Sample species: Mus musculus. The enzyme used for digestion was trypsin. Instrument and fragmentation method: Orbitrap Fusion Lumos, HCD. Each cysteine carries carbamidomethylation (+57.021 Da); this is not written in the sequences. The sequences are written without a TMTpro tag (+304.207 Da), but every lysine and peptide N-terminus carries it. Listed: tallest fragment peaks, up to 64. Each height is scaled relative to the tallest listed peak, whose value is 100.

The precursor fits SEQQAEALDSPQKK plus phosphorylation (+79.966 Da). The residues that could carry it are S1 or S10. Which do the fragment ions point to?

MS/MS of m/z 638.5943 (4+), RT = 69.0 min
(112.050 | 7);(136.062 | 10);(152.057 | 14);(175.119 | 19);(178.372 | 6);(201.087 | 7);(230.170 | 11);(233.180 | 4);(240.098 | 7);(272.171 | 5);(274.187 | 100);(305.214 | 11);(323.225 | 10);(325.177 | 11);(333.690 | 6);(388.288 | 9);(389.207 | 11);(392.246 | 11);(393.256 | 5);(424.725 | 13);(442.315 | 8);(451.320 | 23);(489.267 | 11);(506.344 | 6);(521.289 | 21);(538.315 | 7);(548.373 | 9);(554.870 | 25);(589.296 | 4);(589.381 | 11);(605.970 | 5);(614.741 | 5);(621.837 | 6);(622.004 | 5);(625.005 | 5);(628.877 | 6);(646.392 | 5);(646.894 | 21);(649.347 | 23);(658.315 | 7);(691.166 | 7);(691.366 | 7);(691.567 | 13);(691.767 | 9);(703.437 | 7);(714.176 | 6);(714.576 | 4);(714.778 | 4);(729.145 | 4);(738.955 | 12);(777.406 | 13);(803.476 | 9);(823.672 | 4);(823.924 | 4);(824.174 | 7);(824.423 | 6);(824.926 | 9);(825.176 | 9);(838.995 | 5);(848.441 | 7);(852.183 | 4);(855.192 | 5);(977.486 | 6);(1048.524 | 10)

Ion evidence (b2+ at 521.289, b3+ at 649.347 and b4+ at 777.406) fits S10, not S1. The modified residue is S10: SEQQAEALDS[+79.9663]PQKK.

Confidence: 0.99
What each peak is: 305.21 [whole tag]; 392.25 [b1+]; 442.32 [y2++]; 451.32 [y1+]; 506.34 [y3++]; 521.29 [b2+]; 554.87 [y4++]; 589.38 [y5-H3PO4++]; 646.89 [y6-H3PO4++]; 649.35 [b3+]; 703.44 [y7-H3PO4++]; 738.96 [y8-H3PO4++]; 777.41 [b4+]; 803.48 [y9-H3PO4++]; 839.00 [y10-H3PO4++]; 848.44 [b5+]; 977.49 [b6+]; 1048.52 [b7+]